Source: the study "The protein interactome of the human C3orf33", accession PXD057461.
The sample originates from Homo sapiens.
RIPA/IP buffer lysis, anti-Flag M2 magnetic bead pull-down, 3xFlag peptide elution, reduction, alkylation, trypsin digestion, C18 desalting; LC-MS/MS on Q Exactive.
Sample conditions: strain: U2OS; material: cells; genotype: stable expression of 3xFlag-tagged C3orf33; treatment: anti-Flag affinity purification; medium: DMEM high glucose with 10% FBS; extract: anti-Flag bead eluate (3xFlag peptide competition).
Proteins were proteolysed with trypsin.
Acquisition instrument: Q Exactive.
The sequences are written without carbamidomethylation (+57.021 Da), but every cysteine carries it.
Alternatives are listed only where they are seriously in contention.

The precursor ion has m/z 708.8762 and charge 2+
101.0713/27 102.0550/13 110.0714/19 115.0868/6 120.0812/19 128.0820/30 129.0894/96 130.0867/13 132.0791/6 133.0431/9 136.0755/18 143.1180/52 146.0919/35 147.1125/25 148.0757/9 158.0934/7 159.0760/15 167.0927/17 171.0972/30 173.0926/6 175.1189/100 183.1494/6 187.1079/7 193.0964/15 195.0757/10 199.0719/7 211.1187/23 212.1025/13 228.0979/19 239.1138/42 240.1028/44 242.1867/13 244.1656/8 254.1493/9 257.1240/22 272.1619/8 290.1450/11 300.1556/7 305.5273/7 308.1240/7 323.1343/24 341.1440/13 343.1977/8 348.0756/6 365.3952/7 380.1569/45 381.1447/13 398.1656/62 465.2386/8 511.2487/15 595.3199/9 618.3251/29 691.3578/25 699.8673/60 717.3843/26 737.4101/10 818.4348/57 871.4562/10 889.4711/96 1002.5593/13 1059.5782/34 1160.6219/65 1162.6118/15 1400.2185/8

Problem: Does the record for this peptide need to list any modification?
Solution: None.

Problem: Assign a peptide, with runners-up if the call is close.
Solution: QQTGLATVNTLDR
Assignment confidence: firm

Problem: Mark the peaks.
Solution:
* 101.0713 = a1
* 158.0934 = y1-17
* 159.0760 = internal-TG
* 173.0926 = internal-AT
* 175.1189 = y1
* 239.1138 = b2-18
* 254.1493 = internal-TGL-18
* 257.1240 = b2
* 272.1619 = internal-TGL
* 290.1450 = y2
* 341.1440 = b3-17
* 343.1977 = internal-TGLA
* 398.1656 = b4-17
* 511.2487 = b5-17
* 618.3251 = y5
* 699.8673 = precursor-18^2
* 717.3843 = y6
* 818.4348 = y7
* 871.4562 = y8-18
* 889.4711 = y8
* 1002.5593 = y9
* 1059.5782 = y10
* 1160.6219 = y11

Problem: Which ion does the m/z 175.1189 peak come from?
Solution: m/z 175.1189, ion y1, the last residue (R), charge 1+.

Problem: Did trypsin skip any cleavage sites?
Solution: No site was missed.

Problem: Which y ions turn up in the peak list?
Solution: y1, y2, y5, y6, y7, y8, y9, y10 and y11.